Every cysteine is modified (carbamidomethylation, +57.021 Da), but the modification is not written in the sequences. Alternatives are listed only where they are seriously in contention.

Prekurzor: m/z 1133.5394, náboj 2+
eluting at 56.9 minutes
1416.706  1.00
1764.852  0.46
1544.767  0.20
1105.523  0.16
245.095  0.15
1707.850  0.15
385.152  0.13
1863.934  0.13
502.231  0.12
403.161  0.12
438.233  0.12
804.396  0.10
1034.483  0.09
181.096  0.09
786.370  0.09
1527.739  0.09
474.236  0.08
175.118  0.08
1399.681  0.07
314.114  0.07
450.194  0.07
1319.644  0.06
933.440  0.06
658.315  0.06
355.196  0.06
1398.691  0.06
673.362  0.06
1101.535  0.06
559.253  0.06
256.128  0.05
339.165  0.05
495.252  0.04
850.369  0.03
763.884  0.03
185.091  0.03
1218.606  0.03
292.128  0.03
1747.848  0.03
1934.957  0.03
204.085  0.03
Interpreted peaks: 175.118 y1 | 181.096 b2-64 | 185.091 internal-PS | 245.095 b2 | 256.128 internal-PSA | 292.128 internal-YQ | 314.114 b3-18 | 339.165 b4-64 | 355.196 internal-PSAV | 385.152 b4-18 | 403.161 b4 | 438.233 b5-64 | 474.236 a5 | 495.252 b6-64 | 502.231 b5 | 559.253 b6 | 658.315 b7-64 | 673.362 y6 | 763.884 y14-18(2+) | 786.370 b8-64 | 804.396 y7 | 850.369 b8 | 933.440 y8 | 1034.483 y9 | 1101.535 precursor-64(2+) | 1105.523 y10 | 1218.606 y11 | 1319.644 y12 | 1398.691 y13-18 | 1399.681 y13-17 | 1416.706 y13 | 1527.739 y14-17 | 1544.767 y14 | 1707.850 y15 | 1764.852 y16 | 1863.934 y17 | 1934.957 y18
Peptide candidates: {"M[Oxidation]PSAVGYQPTLATEMGALQER": 0.90}
PTMs: oxidation on M1 | Elemental formula: C96H156N26O33S2 | Error: -5.6 ppm | Matched intensity: 97% | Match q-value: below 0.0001 | Taxon: Phaeodactylum tricornutum | Observed mass: 2265.064 Da | Residues the ladder does not order: M1-P2, G16-E20

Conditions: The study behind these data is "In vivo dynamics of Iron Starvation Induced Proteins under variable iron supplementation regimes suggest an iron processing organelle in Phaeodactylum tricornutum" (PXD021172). The biological source of the sample is Phaeodactylum tricornutum. The sample: material: cells. enzyme=trypsin. Source instrument: Q Exactive Plus.